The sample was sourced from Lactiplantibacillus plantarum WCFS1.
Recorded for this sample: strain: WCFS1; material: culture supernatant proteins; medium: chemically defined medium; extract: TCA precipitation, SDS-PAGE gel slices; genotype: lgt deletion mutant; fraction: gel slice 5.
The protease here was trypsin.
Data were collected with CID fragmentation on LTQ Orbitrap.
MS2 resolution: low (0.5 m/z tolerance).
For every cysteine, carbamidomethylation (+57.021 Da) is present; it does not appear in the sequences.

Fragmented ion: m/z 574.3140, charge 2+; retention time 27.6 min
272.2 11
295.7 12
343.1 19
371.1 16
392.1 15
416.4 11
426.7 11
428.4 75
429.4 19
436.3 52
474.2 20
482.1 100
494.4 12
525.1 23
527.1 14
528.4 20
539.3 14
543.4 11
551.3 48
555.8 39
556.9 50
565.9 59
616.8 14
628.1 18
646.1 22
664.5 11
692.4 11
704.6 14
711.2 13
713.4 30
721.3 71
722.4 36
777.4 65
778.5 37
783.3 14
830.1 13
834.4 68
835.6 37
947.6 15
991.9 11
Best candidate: VTGIGDSIMVR
Match confidence: very strong
Also possible: none found
Monoisotopic mass: 1146.6067 Da
Error: +5.9 ppm
Explained intensity: 23%
Backbone bonds with an ion: 5 of 10
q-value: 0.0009
Measured neutral mass: 1146.613 Da
Labelled peaks:
m/z 777.4: y7
m/z 947.6: y9
m/z 525.1: y10^2
m/z 371.1: b4
m/z 428.4: b5
m/z 543.4: b6
m/z 429.4: b5 iso1
m/z 778.5: y7 iso1